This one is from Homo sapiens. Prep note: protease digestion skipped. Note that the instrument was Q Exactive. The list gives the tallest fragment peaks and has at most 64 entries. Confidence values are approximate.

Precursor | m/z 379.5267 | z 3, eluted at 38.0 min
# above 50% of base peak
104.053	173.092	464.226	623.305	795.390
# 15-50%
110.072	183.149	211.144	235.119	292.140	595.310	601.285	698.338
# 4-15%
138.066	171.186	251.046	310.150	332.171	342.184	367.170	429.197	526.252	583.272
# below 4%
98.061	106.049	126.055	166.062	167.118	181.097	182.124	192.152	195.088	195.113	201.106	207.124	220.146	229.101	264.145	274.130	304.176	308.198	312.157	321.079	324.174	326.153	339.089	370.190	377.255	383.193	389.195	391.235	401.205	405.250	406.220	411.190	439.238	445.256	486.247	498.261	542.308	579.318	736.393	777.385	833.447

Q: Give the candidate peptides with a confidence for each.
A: MPLPPHPGHPG (almost certain)

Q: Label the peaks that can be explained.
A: imm. M (104.053) | imm. H (110.072) | internal PP-CO (167.118) | y2 (173.092) | internal PL-CO (183.149) | internal GH (195.088) | internal PP (195.113) | a2 (201.106) | internal PH-CO (207.124) | internal PL (211.144) | b2 (229.101) | internal PH (235.119) | y3-H2O (292.140) | internal PLP (308.198) | y3 (310.150) | b3-H2O (324.174) | internal PPH (332.171) | b3 (342.184) | y4 (367.170) | internal PHPG (389.195) | internal PLPP (405.250) | internal HPGH (429.197) | b4 (439.238) | internal LPPH (445.256) | y5 (464.226) | internal PPHPG (486.247) | internal PHPGH (526.252) | internal PLPPH (542.308) | y6 (601.285) | internal PPHPGH (623.305) | y7 (698.338) | y8 (795.390)